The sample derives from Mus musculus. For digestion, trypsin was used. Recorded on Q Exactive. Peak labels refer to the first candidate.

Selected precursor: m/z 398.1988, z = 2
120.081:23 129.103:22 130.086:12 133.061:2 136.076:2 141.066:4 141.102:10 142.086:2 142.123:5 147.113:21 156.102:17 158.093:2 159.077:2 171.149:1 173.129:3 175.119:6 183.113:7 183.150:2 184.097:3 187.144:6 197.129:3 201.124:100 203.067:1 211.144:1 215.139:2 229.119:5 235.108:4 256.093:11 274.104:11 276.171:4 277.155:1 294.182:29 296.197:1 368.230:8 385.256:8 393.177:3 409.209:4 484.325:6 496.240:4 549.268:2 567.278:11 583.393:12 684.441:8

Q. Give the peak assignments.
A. 147.113 -> y1 +K; 294.182 -> y2 +F; 409.209 -> y3 +D; 496.240 -> y4 +S; 567.278 -> y5 +A; 229.119 -> b2 +DI; 129.103 -> y1-H2O; 130.086 -> y1-NH3; 276.171 -> y2-H2O; 277.155 -> y2-NH3; 549.268 -> y5-H2O; 201.124 -> a2; 141.066 -> int AS-H2O; 159.077 -> int AS; 203.067 -> int SD; 256.093 -> int ASD-H2O; 274.104 -> int ASD; 120.081 -> imm. F

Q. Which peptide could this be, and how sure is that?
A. {"DIASDFK": "near certain"}

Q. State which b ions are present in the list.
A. b2.

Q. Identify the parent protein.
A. Nebulin (Neb, A0A571BF58), residues 2296 to 2302.